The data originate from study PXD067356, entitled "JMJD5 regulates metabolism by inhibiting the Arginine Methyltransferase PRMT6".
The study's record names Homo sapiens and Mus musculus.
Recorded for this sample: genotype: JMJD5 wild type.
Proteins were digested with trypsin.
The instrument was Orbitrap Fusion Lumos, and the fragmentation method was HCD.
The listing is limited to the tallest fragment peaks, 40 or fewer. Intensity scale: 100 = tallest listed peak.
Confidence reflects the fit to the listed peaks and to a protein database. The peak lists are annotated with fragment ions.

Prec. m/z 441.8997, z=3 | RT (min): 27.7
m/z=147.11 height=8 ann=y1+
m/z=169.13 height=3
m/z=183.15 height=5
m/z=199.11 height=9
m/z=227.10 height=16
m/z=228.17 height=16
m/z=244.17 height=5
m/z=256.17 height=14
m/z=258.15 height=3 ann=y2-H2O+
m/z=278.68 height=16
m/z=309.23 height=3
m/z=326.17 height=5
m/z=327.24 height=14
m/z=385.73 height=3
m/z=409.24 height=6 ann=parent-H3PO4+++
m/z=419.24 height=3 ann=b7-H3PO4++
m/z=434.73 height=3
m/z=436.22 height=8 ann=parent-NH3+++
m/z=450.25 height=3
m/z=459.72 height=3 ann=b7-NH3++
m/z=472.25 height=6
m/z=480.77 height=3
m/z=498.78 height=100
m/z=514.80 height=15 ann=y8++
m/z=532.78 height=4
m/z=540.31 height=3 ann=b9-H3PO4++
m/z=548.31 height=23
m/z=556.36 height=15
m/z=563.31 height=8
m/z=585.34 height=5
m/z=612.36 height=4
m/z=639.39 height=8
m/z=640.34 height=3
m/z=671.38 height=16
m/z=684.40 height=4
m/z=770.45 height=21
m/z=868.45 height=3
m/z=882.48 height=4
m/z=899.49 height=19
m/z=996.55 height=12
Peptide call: KS(+79.97)PRLLC(+57.02)IEK [60%]